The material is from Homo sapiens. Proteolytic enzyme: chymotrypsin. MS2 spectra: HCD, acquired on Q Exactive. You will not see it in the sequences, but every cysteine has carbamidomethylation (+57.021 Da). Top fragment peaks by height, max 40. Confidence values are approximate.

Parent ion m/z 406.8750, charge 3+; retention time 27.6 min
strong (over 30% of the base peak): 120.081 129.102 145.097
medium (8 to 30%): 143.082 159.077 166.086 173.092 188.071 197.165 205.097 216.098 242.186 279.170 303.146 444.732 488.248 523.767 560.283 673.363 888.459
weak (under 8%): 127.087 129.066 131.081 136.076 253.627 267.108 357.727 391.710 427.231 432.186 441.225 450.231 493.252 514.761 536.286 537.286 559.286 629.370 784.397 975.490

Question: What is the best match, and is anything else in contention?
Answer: TAASSQLKEHF, 0.99

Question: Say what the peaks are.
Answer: 120.081 imm. F, 131.081 internal AS-CO, 143.082 internal AA, 145.097 a2, 159.077 internal AS, 166.086 y1, 173.092 b2, 216.098 internal SQ, 242.186 internal LK, 267.108 internal EH, 303.146 y2, 432.186 y3, 444.732 y7++, 450.231 b9-NH3++, 488.248 y8++, 514.761 y9-H2O++, 523.767 y9++, 559.286 y10++, 560.283 y4, 673.363 y5, 784.397 y6-NH3, 888.459 y7, 975.490 y8

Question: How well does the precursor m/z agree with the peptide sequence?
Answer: The calculated m/z equals 406.8753; accordingly, the error equals -0.7 ppm.

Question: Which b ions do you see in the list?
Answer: b2.

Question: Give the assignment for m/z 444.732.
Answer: It is y7++ at m/z 444.732: the last 7 residues (SQLKEHF), charge 2+.

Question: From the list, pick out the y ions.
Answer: y1, y2, y3, y4, y5, y7, y8, y9 and y10.